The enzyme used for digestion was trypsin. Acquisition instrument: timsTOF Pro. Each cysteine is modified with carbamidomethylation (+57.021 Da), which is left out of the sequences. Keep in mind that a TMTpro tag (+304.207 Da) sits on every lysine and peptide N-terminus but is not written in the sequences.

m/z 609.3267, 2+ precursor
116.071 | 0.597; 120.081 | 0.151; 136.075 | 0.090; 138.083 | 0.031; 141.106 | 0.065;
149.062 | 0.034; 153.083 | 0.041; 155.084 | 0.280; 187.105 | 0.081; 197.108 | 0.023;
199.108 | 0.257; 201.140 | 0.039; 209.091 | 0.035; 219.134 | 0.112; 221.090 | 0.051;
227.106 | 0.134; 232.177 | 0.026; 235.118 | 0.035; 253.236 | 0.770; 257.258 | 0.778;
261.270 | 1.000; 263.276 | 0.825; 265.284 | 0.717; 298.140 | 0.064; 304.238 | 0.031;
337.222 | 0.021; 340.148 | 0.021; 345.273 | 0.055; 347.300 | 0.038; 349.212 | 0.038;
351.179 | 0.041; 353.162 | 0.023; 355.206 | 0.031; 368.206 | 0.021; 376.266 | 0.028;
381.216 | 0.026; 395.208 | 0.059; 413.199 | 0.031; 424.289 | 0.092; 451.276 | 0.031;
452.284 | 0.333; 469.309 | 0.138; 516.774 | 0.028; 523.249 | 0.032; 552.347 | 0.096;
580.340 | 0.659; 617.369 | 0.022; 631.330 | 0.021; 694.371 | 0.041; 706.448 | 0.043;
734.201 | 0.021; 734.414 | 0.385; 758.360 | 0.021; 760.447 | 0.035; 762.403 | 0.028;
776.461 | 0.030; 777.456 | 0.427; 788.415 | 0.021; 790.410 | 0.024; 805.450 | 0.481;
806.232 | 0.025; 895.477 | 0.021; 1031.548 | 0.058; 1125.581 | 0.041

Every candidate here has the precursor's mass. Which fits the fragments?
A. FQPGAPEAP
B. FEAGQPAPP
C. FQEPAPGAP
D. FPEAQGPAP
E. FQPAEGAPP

A, i.e. FQPGAPEAP. Per candidate, the matched b and y ions number 8 for A, 3 for B, 5 for C, 4 for D and 3 for E.

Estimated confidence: 99%
Fragment annotation:
116.071  y1
120.081  F immonium
187.105  y2
298.140  y3-H2O
413.199  y4
424.289  a1
452.284  b1
523.249  y6-H2O
552.347  a2
580.340  b2
734.414  b4
777.456  a5
788.415  b5-NH3
805.450  b5
1031.548  b7